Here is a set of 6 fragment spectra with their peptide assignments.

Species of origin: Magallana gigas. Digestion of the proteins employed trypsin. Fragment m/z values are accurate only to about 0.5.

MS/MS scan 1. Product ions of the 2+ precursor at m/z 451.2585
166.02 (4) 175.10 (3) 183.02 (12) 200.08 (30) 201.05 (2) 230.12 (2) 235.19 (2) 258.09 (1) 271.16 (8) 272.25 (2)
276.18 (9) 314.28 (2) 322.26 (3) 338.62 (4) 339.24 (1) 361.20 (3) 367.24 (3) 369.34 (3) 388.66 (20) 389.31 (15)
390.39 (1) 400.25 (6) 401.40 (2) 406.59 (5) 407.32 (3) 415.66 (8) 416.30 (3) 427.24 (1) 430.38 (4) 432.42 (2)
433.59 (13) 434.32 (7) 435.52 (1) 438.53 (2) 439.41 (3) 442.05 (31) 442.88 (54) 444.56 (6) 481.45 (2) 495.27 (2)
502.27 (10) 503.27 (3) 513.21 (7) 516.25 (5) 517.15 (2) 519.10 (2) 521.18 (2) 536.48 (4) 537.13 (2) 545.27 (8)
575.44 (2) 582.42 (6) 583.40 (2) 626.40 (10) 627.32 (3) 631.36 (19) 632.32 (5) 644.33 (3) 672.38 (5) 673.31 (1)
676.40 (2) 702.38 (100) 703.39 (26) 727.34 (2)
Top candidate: AQAELITR (confidence 99%)
Order not fixed by the main ion series: A1-Q2
Fragment assignments:
166.02 (4)(?) 175.10 (3)(y1) 183.02 (12)(b2-NH3) 200.08 (30)(b2) 201.05 (2)(?) 230.12 (2)(?) 235.19 (2)(?) 258.09 (1)(?) 271.16 (8)(b3) 272.25 (2)(?)
276.18 (9)(y2) 314.28 (2)(?) 322.26 (3)(?) 338.62 (4)(?) 339.24 (1)(?) 361.20 (3)(?) 367.24 (3)(?) 369.34 (3)(?) 388.66 (20)(?) 389.31 (15)(y3)
390.39 (1)(y3 iso1) 400.25 (6)(b4) 401.40 (2)(b4 iso1) 406.59 (5)(?) 407.32 (3)(?) 415.66 (8)(?) 416.30 (3)(?) 427.24 (1)(?) 430.38 (4)(?) 432.42 (2)(?)
433.59 (13)(?) 434.32 (7)(?) 435.52 (1)(?) 438.53 (2)(?) 439.41 (3)(?) 442.05 (31)(precursor-H2O++) 442.88 (54)(?) 444.56 (6)(?) 481.45 (2)(?) 495.27 (2)(b5-H2O)
502.27 (10)(y4) 503.27 (3)(y4 iso1) 513.21 (7)(b5) 516.25 (5)(?) 517.15 (2)(?) 519.10 (2)(?) 521.18 (2)(?) 536.48 (4)(?) 537.13 (2)(?) 545.27 (8)(?)
575.44 (2)(?) 582.42 (6)(?) 583.40 (2)(?) 626.40 (10)(b6) 627.32 (3)(b6 iso1) 631.36 (19)(y5) 632.32 (5)(y5 iso1) 644.33 (3)(?) 672.38 (5)(?) 673.31 (1)(?)
676.40 (2)(?) 702.38 (100)(y6) 703.39 (26)(y6 iso1) 727.34 (2)(?)

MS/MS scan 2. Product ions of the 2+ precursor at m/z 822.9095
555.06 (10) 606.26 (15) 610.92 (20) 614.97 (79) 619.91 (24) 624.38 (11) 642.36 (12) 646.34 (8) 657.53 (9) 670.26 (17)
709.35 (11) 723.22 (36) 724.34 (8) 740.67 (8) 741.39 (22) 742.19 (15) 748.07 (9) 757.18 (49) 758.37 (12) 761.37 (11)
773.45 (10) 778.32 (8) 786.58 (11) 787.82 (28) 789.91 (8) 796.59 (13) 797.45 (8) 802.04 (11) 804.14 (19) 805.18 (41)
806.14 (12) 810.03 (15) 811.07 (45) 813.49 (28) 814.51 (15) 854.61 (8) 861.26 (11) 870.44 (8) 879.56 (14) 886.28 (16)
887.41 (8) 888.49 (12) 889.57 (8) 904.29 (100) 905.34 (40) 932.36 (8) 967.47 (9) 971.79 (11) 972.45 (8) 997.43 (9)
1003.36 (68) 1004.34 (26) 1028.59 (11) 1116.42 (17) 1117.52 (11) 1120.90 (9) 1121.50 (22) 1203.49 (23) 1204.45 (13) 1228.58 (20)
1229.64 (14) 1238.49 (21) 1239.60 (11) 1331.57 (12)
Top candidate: EAIQSLVFSDSYTGK (confidence 99%)
Order not fixed by the main ion series: E1-I3, S11-K15
Fragment assignments:
555.06 (10)(y5) 606.26 (15)(?) 610.92 (20)(?) 614.97 (79)(?) 619.91 (24)(?) 624.38 (11)(?) 642.36 (12)(b6) 646.34 (8)(?) 657.53 (9)(?) 670.26 (17)(y6)
709.35 (11)(?) 723.22 (36)(y13++ or b7-H2O) 724.34 (8)(?) 740.67 (8)(?) 741.39 (22)(b7) 742.19 (15)(?) 748.07 (9)(?) 757.18 (49)(y7) 758.37 (12)(y7 iso1) 761.37 (11)(?)
773.45 (10)(?) 778.32 (8)(?) 786.58 (11)(?) 787.82 (28)(?) 789.91 (8)(?) 796.59 (13)(?) 797.45 (8)(?) 802.04 (11)(?) 804.14 (19)(?) 805.18 (41)(?)
806.14 (12)(?) 810.03 (15)(?) 811.07 (45)(?) 813.49 (28)(?) 814.51 (15)(?) 854.61 (8)(?) 861.26 (11)(?) 870.44 (8)(b8-H2O) 879.56 (14)(?) 886.28 (16)(y8-H2O)
887.41 (8)(y8-H2O iso1) 888.49 (12)(b8) 889.57 (8)(b8 iso1) 904.29 (100)(y8) 905.34 (40)(y8 iso1) 932.36 (8)(?) 967.47 (9)(?) 971.79 (11)(?) 972.45 (8)(?) 997.43 (9)(?)
1003.36 (68)(y9) 1004.34 (26)(y9 iso1) 1028.59 (11)(?) 1116.42 (17)(y10) 1117.52 (11)(y10 iso1) 1120.90 (9)(?) 1121.50 (22)(?) 1203.49 (23)(y11) 1204.45 (13)(y11 iso1) 1228.58 (20)(?)
1229.64 (14)(?) 1238.49 (21)(?) 1239.60 (11)(?) 1331.57 (12)(y12)

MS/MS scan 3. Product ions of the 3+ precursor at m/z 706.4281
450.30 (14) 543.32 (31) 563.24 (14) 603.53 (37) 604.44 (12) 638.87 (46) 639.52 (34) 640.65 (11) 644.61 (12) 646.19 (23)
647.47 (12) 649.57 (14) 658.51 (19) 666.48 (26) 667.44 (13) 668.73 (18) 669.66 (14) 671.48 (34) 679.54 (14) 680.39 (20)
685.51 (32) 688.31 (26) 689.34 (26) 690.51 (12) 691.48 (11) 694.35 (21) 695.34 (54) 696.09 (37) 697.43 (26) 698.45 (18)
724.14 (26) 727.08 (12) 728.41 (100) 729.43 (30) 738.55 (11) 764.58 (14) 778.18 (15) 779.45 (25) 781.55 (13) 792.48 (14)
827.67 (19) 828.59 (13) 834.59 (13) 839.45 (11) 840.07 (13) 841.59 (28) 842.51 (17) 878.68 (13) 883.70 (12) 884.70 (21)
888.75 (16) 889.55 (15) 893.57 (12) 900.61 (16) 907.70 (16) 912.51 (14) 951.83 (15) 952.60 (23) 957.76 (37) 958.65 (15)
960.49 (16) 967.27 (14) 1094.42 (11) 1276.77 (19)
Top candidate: ALGVVLLIQGLGAAIGQPLEGK (confidence 99%)
Protein match: MFS domain-containing protein (CGI_10012292, K1Q1H7)
Order not fixed by the main ion series: A1-L2, G3-V5, I8-Q9, G10-A13, P18-E20, G21-K22
Fragment assignments:
450.30 (14)(?) 543.32 (31)(y5) 563.24 (14)(?) 603.53 (37)(b13++) 604.44 (12)(?) 638.87 (46)(b14++) 639.52 (34)(?) 640.65 (11)(?) 644.61 (12)(?) 646.19 (23)(?)
647.47 (12)(?) 649.57 (14)(?) 658.51 (19)(?) 666.48 (26)(b7) 667.44 (13)(b7 iso1) 668.73 (18)(?) 669.66 (14)(?) 671.48 (34)(y6) 679.54 (14)(?) 680.39 (20)(?)
685.51 (32)(?) 688.31 (26)(?) 689.34 (26)(?) 690.51 (12)(?) 691.48 (11)(?) 694.35 (21)(?) 695.34 (54)(b15++) 696.09 (37)(?) 697.43 (26)(?) 698.45 (18)(?)
724.14 (26)(b16++) 727.08 (12)(?) 728.41 (100)(y7) 729.43 (30)(y7 iso1) 738.55 (11)(?) 764.58 (14)(?) 778.18 (15)(?) 779.45 (25)(?) 781.55 (13)(?) 792.48 (14)(?)
827.67 (19)(b18-H2O++) 828.59 (13)(?) 834.59 (13)(?) 839.45 (11)(y17++) 840.07 (13)(?) 841.59 (28)(y8) 842.51 (17)(y8 iso1) 878.68 (13)(?) 883.70 (12)(?) 884.70 (21)(?)
888.75 (16)(?) 889.55 (15)(?) 893.57 (12)(?) 900.61 (16)(?) 907.70 (16)(b9) 912.51 (14)(y9) 951.83 (15)(?) 952.60 (23)(?) 957.76 (37)(b20++) 958.65 (15)(?)
960.49 (16)(?) 967.27 (14)(y20++) 1094.42 (11)(?) 1276.77 (19)(b14)

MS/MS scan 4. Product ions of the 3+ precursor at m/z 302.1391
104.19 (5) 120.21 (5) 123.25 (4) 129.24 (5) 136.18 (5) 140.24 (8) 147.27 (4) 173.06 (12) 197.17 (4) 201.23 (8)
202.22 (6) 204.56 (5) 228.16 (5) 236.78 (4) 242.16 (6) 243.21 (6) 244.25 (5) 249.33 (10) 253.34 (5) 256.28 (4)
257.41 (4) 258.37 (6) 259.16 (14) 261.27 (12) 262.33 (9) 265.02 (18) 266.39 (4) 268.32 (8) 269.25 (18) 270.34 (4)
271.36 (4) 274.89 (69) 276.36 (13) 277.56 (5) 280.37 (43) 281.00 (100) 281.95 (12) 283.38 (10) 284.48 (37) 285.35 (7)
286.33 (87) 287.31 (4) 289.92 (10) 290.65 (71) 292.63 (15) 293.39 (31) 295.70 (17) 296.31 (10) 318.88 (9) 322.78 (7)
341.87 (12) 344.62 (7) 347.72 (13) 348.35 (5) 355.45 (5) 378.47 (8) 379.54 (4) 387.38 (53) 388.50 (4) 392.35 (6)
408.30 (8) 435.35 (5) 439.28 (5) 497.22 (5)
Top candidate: MHLDM(+15.99)NK (confidence 90%)
Protein match: NADH dehydrogenase [ubiquinone] 1 alpha subcomplex subunit 4 (A0A8W8ND54)
Order not fixed by the main ion series: L3-D4, N6-K7
Fragment assignments:
104.19 (5)(?) 120.21 (5)(?) 123.25 (4)(?) 129.24 (5)(?) 136.18 (5)(?) 140.24 (8)(?) 147.27 (4)(?) 173.06 (12)(?) 197.17 (4)(?) 201.23 (8)(?)
202.22 (6)(?) 204.56 (5)(?) 228.16 (5)(?) 236.78 (4)(?) 242.16 (6)(?) 243.21 (6)(?) 244.25 (5)(?) 249.33 (10)(b4++) 253.34 (5)(?) 256.28 (4)(?)
257.41 (4)(?) 258.37 (6)(?) 259.16 (14)(?) 261.27 (12)(y2) 262.33 (9)(?) 265.02 (18)(?) 266.39 (4)(?) 268.32 (8)(?) 269.25 (18)(b2) 270.34 (4)(?)
271.36 (4)(?) 274.89 (69)(?) 276.36 (13)(?) 277.56 (5)(?) 280.37 (43)(?) 281.00 (100)(?) 281.95 (12)(?) 283.38 (10)(?) 284.48 (37)(?) 285.35 (7)(?)
286.33 (87)(?) 287.31 (4)(?) 289.92 (10)(?) 290.65 (71)(?) 292.63 (15)(?) 293.39 (31)(?) 295.70 (17)(?) 296.31 (10)(precursor-H2O+++) 318.88 (9)(y5++) 322.78 (7)(?)
341.87 (12)(?) 344.62 (7)(?) 347.72 (13)(?) 348.35 (5)(?) 355.45 (5)(?) 378.47 (8)(?) 379.54 (4)(?) 387.38 (53)(y6++) 388.50 (4)(?) 392.35 (6)(?)
408.30 (8)(y3) 435.35 (5)(?) 439.28 (5)(?) 497.22 (5)(b4)

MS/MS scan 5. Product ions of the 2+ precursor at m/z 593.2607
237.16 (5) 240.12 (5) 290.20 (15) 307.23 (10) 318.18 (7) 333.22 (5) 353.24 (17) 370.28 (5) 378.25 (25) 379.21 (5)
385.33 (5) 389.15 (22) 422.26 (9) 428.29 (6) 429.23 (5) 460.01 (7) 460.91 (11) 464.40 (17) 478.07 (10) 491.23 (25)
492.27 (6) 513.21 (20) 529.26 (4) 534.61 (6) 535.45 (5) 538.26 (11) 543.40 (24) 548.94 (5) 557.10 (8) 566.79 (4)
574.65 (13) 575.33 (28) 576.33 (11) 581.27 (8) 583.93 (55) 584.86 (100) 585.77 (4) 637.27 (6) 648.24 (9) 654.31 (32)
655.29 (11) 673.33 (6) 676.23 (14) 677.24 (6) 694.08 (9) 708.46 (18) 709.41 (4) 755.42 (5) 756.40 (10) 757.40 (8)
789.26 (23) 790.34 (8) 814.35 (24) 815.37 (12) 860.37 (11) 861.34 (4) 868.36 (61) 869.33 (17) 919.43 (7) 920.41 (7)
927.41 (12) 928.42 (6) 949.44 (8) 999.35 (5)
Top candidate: WMC(+57.02)AVNYNK (confidence 98%)
Order not fixed by the main ion series: N6-K9
Fragment assignments:
237.16 (5)(?) 240.12 (5)(?) 290.20 (15)(a2) 307.23 (10)(?) 318.18 (7)(b2) 333.22 (5)(?) 353.24 (17)(?) 370.28 (5)(?) 378.25 (25)(?) 379.21 (5)(?)
385.33 (5)(?) 389.15 (22)(?) 422.26 (9)(?) 428.29 (6)(?) 429.23 (5)(?) 460.01 (7)(b3-H2O) 460.91 (11)(?) 464.40 (17)(?) 478.07 (10)(b3) 491.23 (25)(?)
492.27 (6)(?) 513.21 (20)(?) 529.26 (4)(?) 534.61 (6)(?) 535.45 (5)(?) 538.26 (11)(y4) 543.40 (24)(?) 548.94 (5)(?) 557.10 (8)(?) 566.79 (4)(?)
574.65 (13)(?) 575.33 (28)(?) 576.33 (11)(?) 581.27 (8)(?) 583.93 (55)(precursor-H2O++) 584.86 (100)(?) 585.77 (4)(?) 637.27 (6)(y5) 648.24 (9)(b5) 654.31 (32)(?)
655.29 (11)(?) 673.33 (6)(?) 676.23 (14)(?) 677.24 (6)(?) 694.08 (9)(?) 708.46 (18)(y6) 709.41 (4)(y6 iso1) 755.42 (5)(?) 756.40 (10)(?) 757.40 (8)(?)
789.26 (23)(?) 790.34 (8)(?) 814.35 (24)(?) 815.37 (12)(?) 860.37 (11)(?) 861.34 (4)(?) 868.36 (61)(y7) 869.33 (17)(y7 iso1) 919.43 (7)(?) 920.41 (7)(?)
927.41 (12)(?) 928.42 (6)(?) 949.44 (8)(?) 999.35 (5)(y8)

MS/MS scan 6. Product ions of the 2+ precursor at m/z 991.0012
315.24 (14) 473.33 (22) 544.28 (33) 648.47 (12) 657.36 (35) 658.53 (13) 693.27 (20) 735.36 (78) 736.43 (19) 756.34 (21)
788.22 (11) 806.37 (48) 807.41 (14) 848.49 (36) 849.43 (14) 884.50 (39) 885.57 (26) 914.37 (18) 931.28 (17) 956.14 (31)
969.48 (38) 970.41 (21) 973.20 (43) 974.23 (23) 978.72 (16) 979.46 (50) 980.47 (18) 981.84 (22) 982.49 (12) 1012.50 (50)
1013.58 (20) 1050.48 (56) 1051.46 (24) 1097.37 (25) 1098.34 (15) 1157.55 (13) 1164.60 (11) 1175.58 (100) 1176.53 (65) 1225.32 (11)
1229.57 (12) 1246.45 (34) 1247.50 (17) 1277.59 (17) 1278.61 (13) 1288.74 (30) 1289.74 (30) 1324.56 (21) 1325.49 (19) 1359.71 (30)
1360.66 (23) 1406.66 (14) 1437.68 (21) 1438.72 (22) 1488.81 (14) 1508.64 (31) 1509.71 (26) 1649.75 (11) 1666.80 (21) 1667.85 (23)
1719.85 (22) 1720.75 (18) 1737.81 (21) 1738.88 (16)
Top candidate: YEEAEALYQQVLAGTAPK (confidence 99%)
Protein match: Elongation factor 1-beta (CGI_10001659, K1Q1K8)
Order not fixed by the main ion series: Y1-A4, G14-T15, P17-K18
Fragment assignments:
315.24 (14)(y3) 473.33 (22)(y5) 544.28 (33)(y6) 648.47 (12)(?) 657.36 (35)(y7) 658.53 (13)(y7 iso1) 693.27 (20)(b6) 735.36 (78)(?) 736.43 (19)(?) 756.34 (21)(y8)
788.22 (11)(b7-H2O) 806.37 (48)(b7) 807.41 (14)(b7 iso1) 848.49 (36)(?) 849.43 (14)(?) 884.50 (39)(y9) 885.57 (26)(y9 iso1) 914.37 (18)(?) 931.28 (17)(?) 956.14 (31)(?)
969.48 (38)(b8) 970.41 (21)(b8 iso1) 973.20 (43)(?) 974.23 (23)(?) 978.72 (16)(?) 979.46 (50)(?) 980.47 (18)(?) 981.84 (22)(precursor-H2O++) 982.49 (12)(?) 1012.50 (50)(y10)
1013.58 (20)(y10 iso1) 1050.48 (56)(?) 1051.46 (24)(?) 1097.37 (25)(b9) 1098.34 (15)(b9 iso1) 1157.55 (13)(y11-H2O) 1164.60 (11)(?) 1175.58 (100)(y11) 1176.53 (65)(y11 iso1) 1225.32 (11)(?)
1229.57 (12)(?) 1246.45 (34)(?) 1247.50 (17)(?) 1277.59 (17)(?) 1278.61 (13)(?) 1288.74 (30)(y12) 1289.74 (30)(y12 iso1) 1324.56 (21)(b11) 1325.49 (19)(b11 iso1) 1359.71 (30)(y13)
1360.66 (23)(y13 iso1) 1406.66 (14)(?) 1437.68 (21)(b12) 1438.72 (22)(b12 iso1) 1488.81 (14)(y14) 1508.64 (31)(b13) 1509.71 (26)(b13 iso1) 1649.75 (11)(b15-NH3) 1666.80 (21)(b15) 1667.85 (23)(b15 iso1)
1719.85 (22)(b16-H2O) 1720.75 (18)(?) 1737.81 (21)(b16) 1738.88 (16)(b16 iso1)